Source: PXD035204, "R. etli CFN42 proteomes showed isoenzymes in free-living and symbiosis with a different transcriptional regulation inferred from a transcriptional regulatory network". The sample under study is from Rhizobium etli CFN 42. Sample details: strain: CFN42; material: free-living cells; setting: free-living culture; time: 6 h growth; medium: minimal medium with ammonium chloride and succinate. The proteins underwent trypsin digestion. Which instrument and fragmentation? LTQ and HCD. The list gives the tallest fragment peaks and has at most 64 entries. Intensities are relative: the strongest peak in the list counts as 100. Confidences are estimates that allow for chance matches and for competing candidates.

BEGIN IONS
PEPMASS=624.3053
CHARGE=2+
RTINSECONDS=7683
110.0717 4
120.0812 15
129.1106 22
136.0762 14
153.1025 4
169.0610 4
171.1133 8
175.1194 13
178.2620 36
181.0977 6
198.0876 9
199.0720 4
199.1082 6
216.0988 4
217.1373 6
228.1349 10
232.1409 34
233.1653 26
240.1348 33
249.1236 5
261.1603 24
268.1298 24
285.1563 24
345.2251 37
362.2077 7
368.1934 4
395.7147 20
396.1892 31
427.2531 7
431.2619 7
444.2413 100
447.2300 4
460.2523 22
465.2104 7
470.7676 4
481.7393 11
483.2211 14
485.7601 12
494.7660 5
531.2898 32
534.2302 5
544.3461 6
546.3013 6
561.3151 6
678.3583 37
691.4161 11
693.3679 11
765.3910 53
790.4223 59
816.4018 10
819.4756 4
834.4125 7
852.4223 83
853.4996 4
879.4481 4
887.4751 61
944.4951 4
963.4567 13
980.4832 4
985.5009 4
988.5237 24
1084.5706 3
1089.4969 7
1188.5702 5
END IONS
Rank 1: (-17.03)-QGVQSSFADIGR
ID confidence: high
Bonds covered: 10 of 11; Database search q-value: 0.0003; Precursor neutral mass: 1246.596 Da
Peak labels: imm. F at 120.0812, b2 at 169.0610, int. IG at 171.1133, y1 at 175.1194, int. QS-H2O at 198.0876, int. QS at 216.0988, int. VQ at 228.1349, y2 at 232.1409, a3 at 240.1348, b3 at 268.1298, int. GVQ at 285.1563, y3 at 345.2251, a4 at 368.1934, b4 at 396.1892, y4 at 460.2523, b5-H2O at 465.2104, y9-H2O^2+ at 481.7393, b5 at 483.2211, y5 at 531.2898, y6 at 678.3583, y7 at 765.3910, y8-H2O at 834.4125, y8 at 852.4223, y9-NH3 at 963.4567, y9 at 980.4832
Likely co-fragmented peptide: LFTPPFVNSAR (2+), giving b2 at 261.1603, b3 at 362.2077, y4 at 447.2300, y5 at 546.3013, y6 at 693.3679, y7 at 790.4223, y8 at 887.4751, y9 at 988.5237